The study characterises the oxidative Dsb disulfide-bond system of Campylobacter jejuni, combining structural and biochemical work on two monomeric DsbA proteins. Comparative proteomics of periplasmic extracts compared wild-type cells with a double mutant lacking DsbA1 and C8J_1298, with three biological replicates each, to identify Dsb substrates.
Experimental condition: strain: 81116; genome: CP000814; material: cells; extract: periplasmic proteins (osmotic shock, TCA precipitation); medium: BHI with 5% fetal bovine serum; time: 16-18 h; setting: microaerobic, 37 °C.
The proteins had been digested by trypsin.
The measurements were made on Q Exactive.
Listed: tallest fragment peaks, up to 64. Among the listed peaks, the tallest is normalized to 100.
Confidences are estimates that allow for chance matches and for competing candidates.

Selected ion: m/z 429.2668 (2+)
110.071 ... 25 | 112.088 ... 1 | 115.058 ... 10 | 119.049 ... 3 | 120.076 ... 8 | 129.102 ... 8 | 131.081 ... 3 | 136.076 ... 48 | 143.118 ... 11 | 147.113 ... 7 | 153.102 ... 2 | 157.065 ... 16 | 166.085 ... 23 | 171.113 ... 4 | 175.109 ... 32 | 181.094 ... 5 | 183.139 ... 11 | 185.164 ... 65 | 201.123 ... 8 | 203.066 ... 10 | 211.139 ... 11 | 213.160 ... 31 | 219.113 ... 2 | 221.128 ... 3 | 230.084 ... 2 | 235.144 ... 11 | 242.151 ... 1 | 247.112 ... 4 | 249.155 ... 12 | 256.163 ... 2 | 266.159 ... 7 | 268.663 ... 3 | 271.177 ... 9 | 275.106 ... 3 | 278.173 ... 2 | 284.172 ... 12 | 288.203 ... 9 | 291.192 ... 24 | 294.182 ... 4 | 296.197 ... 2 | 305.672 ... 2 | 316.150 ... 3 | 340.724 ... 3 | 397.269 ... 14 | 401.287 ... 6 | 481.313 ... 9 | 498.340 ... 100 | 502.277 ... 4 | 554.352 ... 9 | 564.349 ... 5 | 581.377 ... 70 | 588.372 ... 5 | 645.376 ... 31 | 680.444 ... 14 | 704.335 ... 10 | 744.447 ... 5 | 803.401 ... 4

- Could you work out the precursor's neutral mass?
  856.519 Da, i.e. (m/z − 1.00728) × 2.

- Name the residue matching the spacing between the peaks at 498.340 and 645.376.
  The gap amounts to 147.036; the matching residue is methionine (M) with oxidation at residue mass 147.035.

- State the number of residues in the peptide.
  The peptide is 7 residues long.

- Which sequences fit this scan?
  LVM(ox)PLLR
ID confidence: very strong, 99%

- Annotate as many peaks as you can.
  288.20 [y2], 401.29 [y3], 498.34 [y4], 645.38 [y5], 744.45 [y6], 213.16 [b2], 271.18 [y2-NH3], 481.31 [y4-NH3], 581.38 [y5-CH4SO], 680.44 [y6-CH4SO], 296.20 [b3-CH4SO], 185.16 [a2], 397.27 [prec-CH4SO++], 112.09 [Imm-R-NH3]
Probable second peptide in the scan: SDLYVSDAFHK (3+, m/z 427.88): 147.11 [y1], 203.07 [b2], 284.17 [y2], 316.15 [b3], 502.28 [y4], 704.34 [y6], 803.40 [y7]